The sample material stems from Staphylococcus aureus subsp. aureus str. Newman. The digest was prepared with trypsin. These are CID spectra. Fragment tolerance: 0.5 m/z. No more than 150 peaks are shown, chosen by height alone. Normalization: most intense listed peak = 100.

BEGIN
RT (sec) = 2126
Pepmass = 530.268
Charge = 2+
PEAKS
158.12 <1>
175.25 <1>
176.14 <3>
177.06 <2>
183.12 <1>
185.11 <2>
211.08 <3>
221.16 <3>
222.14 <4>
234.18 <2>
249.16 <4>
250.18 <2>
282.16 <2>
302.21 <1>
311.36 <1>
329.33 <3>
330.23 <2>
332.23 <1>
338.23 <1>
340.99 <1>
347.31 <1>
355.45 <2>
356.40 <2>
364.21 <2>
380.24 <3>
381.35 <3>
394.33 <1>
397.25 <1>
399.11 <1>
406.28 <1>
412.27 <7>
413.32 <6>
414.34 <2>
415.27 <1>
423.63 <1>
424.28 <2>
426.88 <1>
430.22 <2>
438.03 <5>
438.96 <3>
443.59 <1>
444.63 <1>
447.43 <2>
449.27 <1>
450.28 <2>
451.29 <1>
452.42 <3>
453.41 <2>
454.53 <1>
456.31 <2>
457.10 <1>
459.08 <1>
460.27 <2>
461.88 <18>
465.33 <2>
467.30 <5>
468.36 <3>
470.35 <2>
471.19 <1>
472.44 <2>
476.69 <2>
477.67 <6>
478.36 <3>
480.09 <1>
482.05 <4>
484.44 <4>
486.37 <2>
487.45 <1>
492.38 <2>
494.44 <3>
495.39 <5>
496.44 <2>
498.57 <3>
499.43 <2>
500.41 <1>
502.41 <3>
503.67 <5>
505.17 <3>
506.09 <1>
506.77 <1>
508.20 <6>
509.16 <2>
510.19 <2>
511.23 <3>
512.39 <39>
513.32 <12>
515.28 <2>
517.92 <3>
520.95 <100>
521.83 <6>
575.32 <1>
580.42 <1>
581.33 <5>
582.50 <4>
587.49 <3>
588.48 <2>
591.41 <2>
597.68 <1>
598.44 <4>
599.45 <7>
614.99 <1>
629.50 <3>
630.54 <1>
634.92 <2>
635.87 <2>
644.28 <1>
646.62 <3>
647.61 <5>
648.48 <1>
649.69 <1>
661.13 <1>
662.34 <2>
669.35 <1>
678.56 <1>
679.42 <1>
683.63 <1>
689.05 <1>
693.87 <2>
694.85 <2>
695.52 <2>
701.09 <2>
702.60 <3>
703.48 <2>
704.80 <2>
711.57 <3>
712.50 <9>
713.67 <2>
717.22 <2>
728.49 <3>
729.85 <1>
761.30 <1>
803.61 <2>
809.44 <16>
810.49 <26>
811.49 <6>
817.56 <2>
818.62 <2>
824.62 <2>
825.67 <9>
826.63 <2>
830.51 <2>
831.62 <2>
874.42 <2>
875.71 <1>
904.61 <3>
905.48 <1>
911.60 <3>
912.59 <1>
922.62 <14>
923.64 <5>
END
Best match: SFNQAVNGSK(+8)
Certainty: 0.65
Lower-ranked matches: none close
Measured neutral mass: 1058.521 Da
Matched peaks: {"494.44": "y5-H2O", "512.39": "y5", "513.32": "y5 isotope", "520.95": "precursor-H2O^2+", "629.50": "b6-H2O", "630.54": "b6-H2O isotope", "647.61": "b6", "648.48": "b6 isotope", "711.57": "y7", "818.62": "b8", "825.67": "y8", "826.63": "y8 isotope"}